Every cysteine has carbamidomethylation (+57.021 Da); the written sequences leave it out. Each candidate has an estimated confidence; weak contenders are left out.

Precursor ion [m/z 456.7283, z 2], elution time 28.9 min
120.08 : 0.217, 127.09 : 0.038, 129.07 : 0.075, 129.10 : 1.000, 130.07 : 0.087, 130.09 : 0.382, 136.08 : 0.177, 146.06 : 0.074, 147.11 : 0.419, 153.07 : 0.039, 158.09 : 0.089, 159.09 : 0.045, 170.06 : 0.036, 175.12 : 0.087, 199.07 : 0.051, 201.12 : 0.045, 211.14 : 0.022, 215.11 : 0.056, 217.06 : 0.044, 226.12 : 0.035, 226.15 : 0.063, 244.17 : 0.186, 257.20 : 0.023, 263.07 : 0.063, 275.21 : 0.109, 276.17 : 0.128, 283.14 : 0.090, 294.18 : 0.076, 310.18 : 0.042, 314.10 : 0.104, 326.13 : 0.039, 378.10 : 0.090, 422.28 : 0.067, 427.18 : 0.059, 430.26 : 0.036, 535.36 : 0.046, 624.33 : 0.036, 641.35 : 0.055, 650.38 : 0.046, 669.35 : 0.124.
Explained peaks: 147.11 [y1+ +K]; 275.21 [y2+ +K]; 422.28 [y3+ +F]; 535.36 [y4+ +L]; 650.38 [y5+ +D]; 263.07 [b2+ +M[Oxidation]D]; 378.10 [b3+ +D]; 129.10 [y1-H2O+]; 130.09 [y1-NH3+]; 257.20 [y2-H2O+]; 199.07 [b2-CH4SO+]; 314.10 [b3-CH4SO+]; 427.18 [b4-CH4SO+]; 120.08 [imm. F]
Peptide call: M[Oxidation]DDLFKK
Est. probability: 0.99
PTMs: oxidation on M1
Error: -0.2 ppm
Source protein: Acyl carrier protein (acpP, Q73NX6)
Residues: 1-7
Species: Treponema denticola

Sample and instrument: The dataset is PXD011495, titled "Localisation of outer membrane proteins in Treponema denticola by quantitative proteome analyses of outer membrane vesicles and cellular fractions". Origin (species): Treponema denticola ATCC 35405. Conditions of this sample: strain: ATCC 35405. Cleaved with trypsin. The spectra were recorded on Q Exactive.